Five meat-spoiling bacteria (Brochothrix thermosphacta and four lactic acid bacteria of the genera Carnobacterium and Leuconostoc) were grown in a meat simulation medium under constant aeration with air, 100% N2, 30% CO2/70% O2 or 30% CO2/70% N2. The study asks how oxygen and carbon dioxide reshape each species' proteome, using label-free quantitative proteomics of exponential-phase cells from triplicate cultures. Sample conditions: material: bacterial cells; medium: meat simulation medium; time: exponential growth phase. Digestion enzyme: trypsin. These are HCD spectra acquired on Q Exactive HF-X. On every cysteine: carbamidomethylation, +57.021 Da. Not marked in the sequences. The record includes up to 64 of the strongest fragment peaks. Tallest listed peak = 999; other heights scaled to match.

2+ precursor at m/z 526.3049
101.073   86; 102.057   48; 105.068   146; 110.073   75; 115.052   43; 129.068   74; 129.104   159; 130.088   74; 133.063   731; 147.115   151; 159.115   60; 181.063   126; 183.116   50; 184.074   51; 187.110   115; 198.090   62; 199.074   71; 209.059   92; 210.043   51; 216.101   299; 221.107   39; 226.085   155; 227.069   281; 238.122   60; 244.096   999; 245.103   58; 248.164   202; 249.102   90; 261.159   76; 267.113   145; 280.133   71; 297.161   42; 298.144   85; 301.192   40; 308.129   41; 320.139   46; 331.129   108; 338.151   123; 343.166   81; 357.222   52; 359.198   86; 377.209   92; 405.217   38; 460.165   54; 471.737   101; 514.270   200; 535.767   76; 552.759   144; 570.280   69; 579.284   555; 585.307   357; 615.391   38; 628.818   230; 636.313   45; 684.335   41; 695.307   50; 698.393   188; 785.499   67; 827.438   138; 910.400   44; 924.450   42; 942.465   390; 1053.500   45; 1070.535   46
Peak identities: {"y1-H2O": 129.104, "y1": 147.115, "b2": 267.113, "b3": 338.151, "b2-H2O": 249.102, "y2": 261.159, "immonium H": 110.073, "y1-NH3": 130.088, "y8": 785.499, "y3-NH3": 357.222, "a1": 102.057, "b3-H2O": 320.139, "y6": 615.391}
Candidates, best first:
* EHAVAAVINK (0.99)
Calculated mass: 1050.5822 Da
Precursor mass error: +12.4 ppm
Share of listed intensity explained: 13%
Cleavages seen: 5 of 9
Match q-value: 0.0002
Source protein: Cof-type HAD-IIB family hydrolase (RAK27_11630, A0AAW9KAX8)
Protein positions: 259-268
Stretches of unproven order: E1-H2, A5-I8